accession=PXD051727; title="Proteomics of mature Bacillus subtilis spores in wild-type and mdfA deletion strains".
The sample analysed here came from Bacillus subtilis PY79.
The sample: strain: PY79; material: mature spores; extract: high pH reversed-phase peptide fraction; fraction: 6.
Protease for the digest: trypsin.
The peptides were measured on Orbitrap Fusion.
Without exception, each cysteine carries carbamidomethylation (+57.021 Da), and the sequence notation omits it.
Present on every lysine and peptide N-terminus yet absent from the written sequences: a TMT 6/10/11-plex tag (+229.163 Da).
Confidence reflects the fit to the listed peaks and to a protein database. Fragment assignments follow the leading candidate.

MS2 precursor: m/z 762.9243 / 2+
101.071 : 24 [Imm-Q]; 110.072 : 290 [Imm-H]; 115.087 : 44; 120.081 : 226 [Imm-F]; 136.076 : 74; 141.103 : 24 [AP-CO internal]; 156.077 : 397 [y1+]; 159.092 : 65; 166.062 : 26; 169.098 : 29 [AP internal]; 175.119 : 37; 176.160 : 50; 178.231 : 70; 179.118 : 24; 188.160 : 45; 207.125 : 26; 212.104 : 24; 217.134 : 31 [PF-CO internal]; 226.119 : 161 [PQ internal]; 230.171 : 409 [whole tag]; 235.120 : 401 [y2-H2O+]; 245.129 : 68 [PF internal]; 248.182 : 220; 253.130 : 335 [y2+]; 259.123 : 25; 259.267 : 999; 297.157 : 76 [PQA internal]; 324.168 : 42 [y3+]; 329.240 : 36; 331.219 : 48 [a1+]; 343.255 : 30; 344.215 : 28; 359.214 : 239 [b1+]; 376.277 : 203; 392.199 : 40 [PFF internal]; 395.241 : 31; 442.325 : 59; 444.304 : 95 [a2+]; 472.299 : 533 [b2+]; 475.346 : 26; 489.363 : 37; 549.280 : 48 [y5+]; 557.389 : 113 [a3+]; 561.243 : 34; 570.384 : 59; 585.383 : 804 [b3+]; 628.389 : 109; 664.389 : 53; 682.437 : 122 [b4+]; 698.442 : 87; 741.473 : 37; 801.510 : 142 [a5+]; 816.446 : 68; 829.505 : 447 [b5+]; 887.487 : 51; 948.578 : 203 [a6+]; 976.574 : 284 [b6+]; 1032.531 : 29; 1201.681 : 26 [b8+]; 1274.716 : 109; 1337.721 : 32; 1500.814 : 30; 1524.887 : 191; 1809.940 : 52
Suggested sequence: ELLPFFPQAPH - 0.99
Elemental formula: C72[13C]4H110N15[15N]O17 | Monoisotopic mass: 1523.8339 Da | Precursor mass error: +0.1 ppm | Matched intensity: 64% | Bond coverage: 9 of 10 | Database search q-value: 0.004 | Protein match: Spore coat protein F (cotF, P23261) | Termini: one end was not made by the enzyme